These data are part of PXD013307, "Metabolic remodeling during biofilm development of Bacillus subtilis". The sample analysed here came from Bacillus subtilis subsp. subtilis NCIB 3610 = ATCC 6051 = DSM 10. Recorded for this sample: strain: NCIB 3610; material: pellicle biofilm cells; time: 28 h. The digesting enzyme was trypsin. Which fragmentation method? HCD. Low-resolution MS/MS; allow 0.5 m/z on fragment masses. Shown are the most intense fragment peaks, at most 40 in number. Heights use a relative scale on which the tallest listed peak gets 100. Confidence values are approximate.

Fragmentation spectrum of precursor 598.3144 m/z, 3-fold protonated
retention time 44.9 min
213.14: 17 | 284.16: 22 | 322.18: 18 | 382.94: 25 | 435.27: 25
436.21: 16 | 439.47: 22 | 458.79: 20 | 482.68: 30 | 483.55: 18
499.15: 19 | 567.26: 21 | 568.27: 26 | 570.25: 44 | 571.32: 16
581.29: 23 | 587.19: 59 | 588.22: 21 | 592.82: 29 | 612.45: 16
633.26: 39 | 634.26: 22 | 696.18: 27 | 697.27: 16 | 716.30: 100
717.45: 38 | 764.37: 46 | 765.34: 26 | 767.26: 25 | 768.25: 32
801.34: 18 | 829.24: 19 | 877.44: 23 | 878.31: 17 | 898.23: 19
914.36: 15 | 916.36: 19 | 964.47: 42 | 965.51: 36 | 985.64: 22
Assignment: REEGDEISLMK[Butyryl]FIR
Estimated confidence: high
PTMs: butyrylation on K11 | Elemental formula: C78H129N21O25S | Calculated monoisotopic mass: 1791.9189 Da | Precursor mass error: +1.4 ppm | Share of listed intensity explained: 53% | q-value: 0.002 | Species: Bacillus subtilis | Stretches of unproven order: R1-D5, F12-R14
Marked peaks:
ion	m/z
b6	716.30
b5	587.19
y5	764.37
y7	964.47
y4	633.26
b6 isotope	717.45
y7++	482.68
y5 isotope	765.34
y3	435.27
y5++	382.94
y6	877.44
y6++	439.47
b5 isotope	588.22
b8++	458.79
b8	916.36
b7	829.24
y7+++	322.18